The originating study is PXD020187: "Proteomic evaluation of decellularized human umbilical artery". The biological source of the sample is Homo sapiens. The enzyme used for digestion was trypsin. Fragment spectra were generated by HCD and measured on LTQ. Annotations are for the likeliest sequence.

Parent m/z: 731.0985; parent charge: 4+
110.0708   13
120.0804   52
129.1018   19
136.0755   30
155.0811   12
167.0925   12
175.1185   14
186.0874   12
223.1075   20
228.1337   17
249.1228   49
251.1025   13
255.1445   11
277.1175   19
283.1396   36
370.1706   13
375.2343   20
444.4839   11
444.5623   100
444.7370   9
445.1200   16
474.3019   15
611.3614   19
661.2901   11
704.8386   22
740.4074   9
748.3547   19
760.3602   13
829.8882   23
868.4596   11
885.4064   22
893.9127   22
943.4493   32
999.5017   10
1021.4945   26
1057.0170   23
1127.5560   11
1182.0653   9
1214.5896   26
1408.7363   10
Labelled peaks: 175.12 = y1 +R | 375.23 = y3 +SL | 474.30 = y4 +V | 611.36 = y5 +H | 740.41 = y6 +E | 868.46 = y7 +Q | 999.50 = y8 +M | 1127.56 = y9 +Q | 1214.59 = y10 +S | 704.84 = y11^2 +H[Carbamidomethyl] | 748.35 = y12^2 +S | 829.89 = y13^2 +Y | 893.91 = y14^2 +Q | 943.45 = y15^2 +V | 1021.49 = y17^2 +GV | 1057.02 = y18^2 +A | 1182.07 = y20^2 +SY | 277.12 = b2 +FE | 885.41 = y14-17^2 | 249.12 = a2 | 155.08 = PG internal | 186.09 = GQ internal | 223.11 = SY-28 internal | 228.13 = VQ internal | 251.10 = SY internal | 283.14 = PGQ internal | 370.17 = PGQS internal | 110.07 = H immonium | 120.08 = F immonium | 136.08 = Y immonium
Rank 1: FEPGQSYAGVVQYSH[Carbamidomethyl]SQMQEHVSLR (confidence 0.90)
Chemical formula: C127H189N37O41S
Precursor mass error: +3.0 ppm
Backbone bonds with an ion: 18 of 24
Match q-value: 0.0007
From protein: Collagen alpha-1(VI) chain (COL6A1, P12109)
Precursor neutral mass: 2920.365 Da